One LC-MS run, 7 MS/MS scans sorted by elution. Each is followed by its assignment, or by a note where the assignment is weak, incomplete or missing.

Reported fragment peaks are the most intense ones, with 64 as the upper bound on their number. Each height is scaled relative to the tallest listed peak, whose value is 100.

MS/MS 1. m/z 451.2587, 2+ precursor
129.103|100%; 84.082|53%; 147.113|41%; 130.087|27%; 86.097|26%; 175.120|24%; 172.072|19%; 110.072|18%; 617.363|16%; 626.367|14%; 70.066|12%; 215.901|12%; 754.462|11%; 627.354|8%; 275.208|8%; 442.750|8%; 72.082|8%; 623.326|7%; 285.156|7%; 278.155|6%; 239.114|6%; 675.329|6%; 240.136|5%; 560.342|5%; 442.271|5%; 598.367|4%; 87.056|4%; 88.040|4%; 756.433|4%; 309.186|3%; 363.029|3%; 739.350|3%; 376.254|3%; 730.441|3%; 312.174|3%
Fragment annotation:
| m/z | ion |
|---|---|
| 147.113 | y1+ |
| 376.254 | y3+ |
| 560.342 | y5+ |
| 617.363 | y6+ |
| 309.186 | y6++ |
| 730.441 | y7+ |
| 172.072 | b2+ |
| 285.156 | b3+ |
| 129.103 | y1-H2O+ |
| 130.087 | y1-NH3+ |
| 87.056 | a1+ |
| 442.750 | p-NH3++ |
| 70.066 | imm P |
| 84.082 | imm K-NH3 |
| 86.097 | imm L/I |
Best candidate: NGLGPSKTK
Probability correct: 0.85
Close rivals: other (confidence 0.15)
Cleavages seen: 5 of 8 | From protein: Fibronectin (Fn1, P11276) | Measured neutral mass: 900.503 Da

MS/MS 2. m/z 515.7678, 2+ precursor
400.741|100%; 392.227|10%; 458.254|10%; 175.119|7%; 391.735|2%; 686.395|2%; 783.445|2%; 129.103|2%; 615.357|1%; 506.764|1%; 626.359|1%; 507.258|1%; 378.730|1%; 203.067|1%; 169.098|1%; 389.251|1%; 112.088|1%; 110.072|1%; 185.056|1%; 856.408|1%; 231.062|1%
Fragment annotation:
| m/z | ion |
|---|---|
| 175.119 | y1+ |
| 389.251 | y3+ |
| 400.741 | y7++ |
| 458.254 | y8++ |
| 231.062 | b2+ |
| 615.357 | y5-NH3+ |
| 686.395 | y6-NH3+ |
| 783.445 | y7-NH3+ |
| 391.735 | y7-H2O++ |
| 392.227 | y7-NH3++ |
| 203.067 | a2+ |
| 506.764 | p-H2O++ |
| 507.258 | p-NH3++ |
| 169.098 | int(PA) |
| 626.359 | int(PASRLT) |
| 112.088 | imm R-NH3 |
Best candidate: DDPASRLTR
Probability correct: 0.85
Close rivals: other (confidence 0.15)
Cleavages seen: 4 of 8 | From protein: KH domain-containing, RNA-binding, signal transduction-associated protein 1 (Khdrbs1, Q60749) | Measured neutral mass: 1029.521 Da

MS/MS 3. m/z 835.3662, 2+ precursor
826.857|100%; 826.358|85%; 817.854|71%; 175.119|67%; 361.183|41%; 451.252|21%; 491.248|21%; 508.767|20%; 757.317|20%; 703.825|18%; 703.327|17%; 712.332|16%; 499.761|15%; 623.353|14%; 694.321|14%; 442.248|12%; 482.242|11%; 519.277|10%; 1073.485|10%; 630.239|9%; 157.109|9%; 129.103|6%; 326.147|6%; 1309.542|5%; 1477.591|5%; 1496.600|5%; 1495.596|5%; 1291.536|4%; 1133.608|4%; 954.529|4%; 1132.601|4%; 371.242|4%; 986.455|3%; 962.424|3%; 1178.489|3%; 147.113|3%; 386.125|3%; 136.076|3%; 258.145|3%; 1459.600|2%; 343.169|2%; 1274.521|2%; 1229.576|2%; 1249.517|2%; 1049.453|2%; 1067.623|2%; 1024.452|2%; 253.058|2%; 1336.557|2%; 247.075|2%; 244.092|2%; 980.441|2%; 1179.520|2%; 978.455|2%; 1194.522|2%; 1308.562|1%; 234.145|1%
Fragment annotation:
| m/z | ion |
|---|---|
| 175.119 | y1+ |
| 361.183 | y3+ |
| 451.252 | y7++ |
| 508.767 | y8++ |
| 712.332 | y11++ |
| 247.075 | b2+ |
| 1194.522 | b9+ |
| 1309.542 | b10+ |
| 157.109 | y1-H2O+ |
| 343.169 | y3-H2O+ |
| 442.248 | y7-H2O++ |
| 499.761 | y8-H2O++ |
| 703.327 | y11-H2O++ |
| 703.825 | y11-NH3++ |
| 1291.536 | b10-H2O+ |
| 1477.591 | b12-H2O+ |
| 826.358 | p-H2O++ |
| 826.857 | p-NH3++ |
| 136.076 | imm Y |
Best candidate: MDYEDDRLRDGER
Probability correct: 0.70
Close rivals: other (confidence 0.30)
Measured neutral mass: 1668.718 Da

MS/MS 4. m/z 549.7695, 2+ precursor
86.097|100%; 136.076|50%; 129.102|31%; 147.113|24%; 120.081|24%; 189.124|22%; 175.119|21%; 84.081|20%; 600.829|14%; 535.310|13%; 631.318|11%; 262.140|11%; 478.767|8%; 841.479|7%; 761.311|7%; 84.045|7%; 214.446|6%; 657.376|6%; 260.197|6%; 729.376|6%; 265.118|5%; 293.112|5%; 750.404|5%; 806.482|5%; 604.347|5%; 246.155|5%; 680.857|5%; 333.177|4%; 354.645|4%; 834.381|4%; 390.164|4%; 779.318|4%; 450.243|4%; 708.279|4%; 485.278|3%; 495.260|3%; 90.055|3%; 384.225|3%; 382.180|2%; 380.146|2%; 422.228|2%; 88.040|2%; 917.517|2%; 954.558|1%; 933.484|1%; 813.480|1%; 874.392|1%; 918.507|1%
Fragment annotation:
| m/z | ion |
|---|---|
| 90.055 | y1+ |
| 189.124 | y2+ |
| 293.112 | b2+ |
| 380.146 | b3+ |
| 708.279 | b7-H2O+ |
| 779.318 | b8-H2O+ |
| 265.118 | a2+ |
| 84.045 | imm E-H2O |
| 86.097 | imm L/I |
| 136.076 | imm Y |
Best candidate: YESSTASALVA
Probability correct: 0.45
Close rivals: other (confidence 0.55)
Measured neutral mass: 1097.524 Da

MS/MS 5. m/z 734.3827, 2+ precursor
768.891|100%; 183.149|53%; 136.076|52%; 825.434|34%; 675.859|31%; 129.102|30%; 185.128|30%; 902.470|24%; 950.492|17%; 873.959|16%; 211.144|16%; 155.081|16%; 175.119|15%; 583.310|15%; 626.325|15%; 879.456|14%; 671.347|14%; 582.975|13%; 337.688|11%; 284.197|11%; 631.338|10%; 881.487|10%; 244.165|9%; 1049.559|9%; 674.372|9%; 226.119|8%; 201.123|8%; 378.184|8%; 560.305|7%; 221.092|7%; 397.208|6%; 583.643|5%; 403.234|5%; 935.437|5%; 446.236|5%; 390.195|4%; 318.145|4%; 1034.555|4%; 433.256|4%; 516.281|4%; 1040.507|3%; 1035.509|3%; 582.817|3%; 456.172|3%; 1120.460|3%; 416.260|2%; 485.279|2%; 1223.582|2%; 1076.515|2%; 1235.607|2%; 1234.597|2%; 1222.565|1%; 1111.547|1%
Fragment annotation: nothing assigned
Best candidate: unassigned
Measured neutral mass: 1466.751 Da

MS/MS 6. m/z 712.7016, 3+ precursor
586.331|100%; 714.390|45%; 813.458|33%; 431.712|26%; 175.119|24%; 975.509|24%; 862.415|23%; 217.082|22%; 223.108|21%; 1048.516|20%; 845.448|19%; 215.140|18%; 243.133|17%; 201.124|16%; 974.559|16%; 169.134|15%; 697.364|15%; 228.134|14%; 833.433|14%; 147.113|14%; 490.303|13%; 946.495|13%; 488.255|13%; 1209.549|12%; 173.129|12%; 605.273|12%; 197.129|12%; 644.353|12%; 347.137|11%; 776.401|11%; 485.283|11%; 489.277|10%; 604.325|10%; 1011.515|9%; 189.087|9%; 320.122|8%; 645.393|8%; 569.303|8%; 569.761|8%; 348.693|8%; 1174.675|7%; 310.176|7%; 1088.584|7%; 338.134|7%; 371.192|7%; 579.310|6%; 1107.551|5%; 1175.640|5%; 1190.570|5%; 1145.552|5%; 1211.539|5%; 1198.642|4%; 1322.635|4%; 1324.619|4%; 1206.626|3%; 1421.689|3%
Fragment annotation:
| m/z | ion |
|---|---|
| 147.113 | y1+ |
| 604.325 | y5+ |
| 1048.516 | y9+ |
| 862.415 | b7+ |
| 431.712 | b7++ |
| 975.509 | b8+ |
| 488.255 | b8++ |
| 1088.584 | b9+ |
| 579.310 | b10-H2O++ |
| 371.192 | int(ELQ) |
Best candidate: (pyro)-QHQTRLDIISEDISELQK
Probability correct: 0.65
Close rivals: other (confidence 0.35)
Measured neutral mass: 2135.083 Da

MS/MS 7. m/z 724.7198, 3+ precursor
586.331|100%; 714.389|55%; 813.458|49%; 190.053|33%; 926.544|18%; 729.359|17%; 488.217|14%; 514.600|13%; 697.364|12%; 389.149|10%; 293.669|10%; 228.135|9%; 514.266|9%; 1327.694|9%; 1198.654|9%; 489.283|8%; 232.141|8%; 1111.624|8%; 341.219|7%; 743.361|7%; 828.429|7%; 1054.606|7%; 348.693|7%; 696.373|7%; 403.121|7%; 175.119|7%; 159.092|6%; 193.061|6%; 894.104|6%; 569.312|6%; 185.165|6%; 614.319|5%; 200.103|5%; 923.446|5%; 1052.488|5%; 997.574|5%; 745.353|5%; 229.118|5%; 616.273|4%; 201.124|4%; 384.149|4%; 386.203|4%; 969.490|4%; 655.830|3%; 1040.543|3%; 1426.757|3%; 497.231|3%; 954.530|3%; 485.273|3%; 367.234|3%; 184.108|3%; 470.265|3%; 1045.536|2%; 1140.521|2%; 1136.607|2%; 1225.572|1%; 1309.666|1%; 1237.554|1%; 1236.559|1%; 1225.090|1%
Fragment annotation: nothing assigned
Best candidate: not identified
Measured neutral mass: 2171.138 Da

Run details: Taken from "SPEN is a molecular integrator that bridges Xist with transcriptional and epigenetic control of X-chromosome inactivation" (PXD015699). The biological material was derived from Mus musculus. Sample details: material: nuclear extract; extract: GFP-trap immunoprecipitate. The proteins were cleaved with trypsin. The peptide ions were fragmented by HCD; the mass spectrometer was Q Exactive HF-X.